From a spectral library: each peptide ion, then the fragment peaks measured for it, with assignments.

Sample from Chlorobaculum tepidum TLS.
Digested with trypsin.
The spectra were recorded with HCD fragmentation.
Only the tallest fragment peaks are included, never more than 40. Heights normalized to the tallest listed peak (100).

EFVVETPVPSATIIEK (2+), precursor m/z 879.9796
peak(197.129, 7) [PV internal]
peak(199.144, 10) [VV internal]
peak(229.118, 20) [VE internal]
peak(231.098, 8) [ET internal]
peak(231.113, 13)
peak(238.119, 7) [PSA-H2O internal]
peak(247.144, 8) [FV internal]
peak(249.123, 64) [a(2)]
peak(256.129, 8) [PSA internal]
peak(258.145, 7) [y(2)-H2O]
peak(259.108, 18) [b(2)-H2O]
peak(277.119, 100) [b(2)]
peak(330.166, 7) [VET internal]
peak(330.182, 10)
peak(339.167, 22)
peak(357.178, 16) [PSAT internal]
peak(358.177, 27) [b(3)-H2O]
peak(376.187, 48) [b(3)]
peak(389.240, 12) [y(3)]
peak(434.240, 8)
peak(442.266, 7)
peak(452.251, 25) [PVPSA internal]
peak(470.261, 22) [PSATI internal]
peak(475.256, 9) [b(4)]
peak(502.324, 8) [y(4)]
peak(553.299, 11) [PVPSAT internal]
peak(565.336, 9)
peak(583.346, 13) [PSATII internal]
peak(603.372, 11) [y(5)]
peak(648.372, 8)
peak(666.383, 10)
peak(712.389, 10)
peak(779.466, 10)
peak(840.485, 8) [y(8)-H2O]
peak(858.493, 96) [y(8)]
peak(1054.614, 86) [y(10)]
peak(1155.661, 34) [y(11)]
peak(1266.693, 9) [y(12)-H2O]
peak(1284.704, 18) [y(12)]
peak(1383.774, 14) [y(13)]
Estimated confidence: almost certain, 99%

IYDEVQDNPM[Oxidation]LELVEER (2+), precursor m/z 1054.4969
peak(211.966, 23)
peak(245.077, 39)
peak(249.160, 36) [a(2)]
peak(253.483, 22)
peak(277.154, 22) [b(2)]
peak(304.160, 33) [y(2)]
peak(337.425, 20)
peak(342.010, 22)
peak(344.344, 24)
peak(392.181, 57) [b(3)]
peak(403.896, 20)
peak(408.141, 48) [YDE internal]
peak(433.202, 35) [y(3)]
peak(445.230, 23)
peak(473.299, 22)
peak(492.136, 21)
peak(521.221, 47) [b(4)]
peak(532.274, 28) [y(4)]
peak(645.359, 35) [y(5)]
peak(774.397, 27) [y(6)]
peak(990.599, 24)
peak(1039.511, 31)
peak(1067.571, 100) [y(9)-CH4SO]
peak(1118.141, 24)
peak(1131.569, 47) [y(9)]
peak(1181.611, 74) [y(10)-CH4SO]
peak(1251.586, 88)
peak(1291.439, 23)
peak(1296.642, 30) [y(11)-CH4SO]
peak(1360.640, 30) [y(11)]
peak(1424.692, 51) [y(12)-CH4SO]
Estimated confidence: almost certain, 99%